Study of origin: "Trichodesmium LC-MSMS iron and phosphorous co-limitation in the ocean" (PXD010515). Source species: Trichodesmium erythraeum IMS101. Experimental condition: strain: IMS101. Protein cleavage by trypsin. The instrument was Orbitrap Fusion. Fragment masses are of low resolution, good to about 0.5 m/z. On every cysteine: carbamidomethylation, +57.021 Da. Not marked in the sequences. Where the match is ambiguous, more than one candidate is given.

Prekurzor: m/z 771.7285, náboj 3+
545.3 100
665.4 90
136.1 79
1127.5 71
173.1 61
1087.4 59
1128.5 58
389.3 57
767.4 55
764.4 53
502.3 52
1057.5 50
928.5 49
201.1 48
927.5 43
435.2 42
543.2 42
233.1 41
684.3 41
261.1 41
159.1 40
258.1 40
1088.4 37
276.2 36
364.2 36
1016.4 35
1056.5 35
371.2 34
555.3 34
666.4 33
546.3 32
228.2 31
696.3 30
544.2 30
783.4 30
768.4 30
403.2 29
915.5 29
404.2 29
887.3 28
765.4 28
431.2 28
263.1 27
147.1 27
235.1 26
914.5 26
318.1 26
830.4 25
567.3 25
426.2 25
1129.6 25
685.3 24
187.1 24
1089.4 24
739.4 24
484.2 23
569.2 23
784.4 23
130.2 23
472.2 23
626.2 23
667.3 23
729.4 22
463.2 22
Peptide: M[Oxidation]LGINPSTGEAVAEYVYLLEK (prob. 99%)
Formula: C104H165N23O34S
Calculated mass: 2312.1610 Da
Error: +1.2 ppm
Intensity explained: 50%
Bond coverage: 18 of 20
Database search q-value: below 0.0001
Protein match: Hemolysin-type calcium-binding region (Tery_3467, Q10YW6)
Location: 509-529
Neutral mass: 2312.164 Da
Interpreted peaks: Y immonium = 136.1, y1 = 147.1, a2 = 233.1, b2 = 261.1, y2 = 276.2, b3 = 318.1, y3 = 389.3, a4 = 403.2, b4 = 431.2, y4-H2O = 484.2, y4 = 502.3, b5 = 545.3, b5 iso1 = 546.3, y5 = 665.4, y5 iso1 = 666.4, b7 = 729.4, y6 = 764.4, y6 iso1 = 765.4, b8 = 830.4, b9 = 887.3, y7 = 927.5, b10 = 1016.4, y8 = 1056.5, b11 = 1087.4, b11 iso1 = 1088.4, y9 = 1127.5, y9 iso1 = 1128.5